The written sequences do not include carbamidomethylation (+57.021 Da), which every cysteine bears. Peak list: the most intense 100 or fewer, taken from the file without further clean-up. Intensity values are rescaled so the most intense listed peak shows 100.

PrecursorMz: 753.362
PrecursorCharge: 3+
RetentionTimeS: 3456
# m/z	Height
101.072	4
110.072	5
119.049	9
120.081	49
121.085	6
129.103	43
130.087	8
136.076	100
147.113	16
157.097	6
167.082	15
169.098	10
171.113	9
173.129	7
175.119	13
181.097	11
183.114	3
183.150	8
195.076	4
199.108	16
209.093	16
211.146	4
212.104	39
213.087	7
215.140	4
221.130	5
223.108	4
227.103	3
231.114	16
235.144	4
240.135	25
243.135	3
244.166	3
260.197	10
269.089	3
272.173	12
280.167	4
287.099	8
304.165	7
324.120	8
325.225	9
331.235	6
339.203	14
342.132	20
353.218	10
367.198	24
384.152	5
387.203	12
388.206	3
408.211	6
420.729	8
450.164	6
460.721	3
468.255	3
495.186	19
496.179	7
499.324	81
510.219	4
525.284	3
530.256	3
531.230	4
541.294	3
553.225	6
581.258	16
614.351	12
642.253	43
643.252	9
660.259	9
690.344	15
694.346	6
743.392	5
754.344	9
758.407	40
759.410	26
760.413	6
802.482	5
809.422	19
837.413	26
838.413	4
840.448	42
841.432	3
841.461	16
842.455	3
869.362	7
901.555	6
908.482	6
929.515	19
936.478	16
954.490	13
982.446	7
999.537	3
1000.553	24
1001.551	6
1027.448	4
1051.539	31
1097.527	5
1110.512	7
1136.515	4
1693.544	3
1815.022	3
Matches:
  EPDGNFPTVSYPNPEDPAALK, secure, 99%
PTMs: none
Chemical formula: C101H148N24O35
Calculated monoisotopic mass: 2257.0539 Da
Explained intensity: 57%
Bonds covered: 12 of 20
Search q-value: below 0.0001
Protein match: Phospho-sugar mutase (pgcA, A0A0B7H150)
Protein positions: 270-290
Order taken from the database: E1-P2, G4-F6, P7-Y11, P17-A18
Peak assignments:
y1	147.11
y2	260.20
y3	331.24
y5	499.32
y6	614.35
y7	743.39
y8	840.45
y8^2+	420.73
y9	954.49
y10	1051.54
b2	227.10
b3	342.13
b6	660.26
y1-H2O	129.10
y1-NH3	130.09
y9-H2O	936.48
b2-H2O	209.09
b3-H2O	324.12
b5-H2O	495.19
b6-H2O	642.25
b10-NH3	1027.45
a2	199.11
internal PA	169.10
internal PN	212.10
internal PD	213.09
internal PAA	240.14
internal DGN	287.10
internal PAAL	353.22
internal PDGN	384.15
internal PEDPA	510.22
internal PNPED	553.23
internal PEDPAA	581.26
immonium F	120.08
immonium Y	136.08
immonium F 13C	121.09
b6-H2O 13C	643.25

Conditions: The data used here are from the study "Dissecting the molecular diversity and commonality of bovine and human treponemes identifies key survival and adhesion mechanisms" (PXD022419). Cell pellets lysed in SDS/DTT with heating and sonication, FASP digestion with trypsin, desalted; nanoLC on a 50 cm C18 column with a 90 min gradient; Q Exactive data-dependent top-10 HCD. Sample conditions: material: cell pellet. Protease used: trypsin. The instrument used was Q Exactive.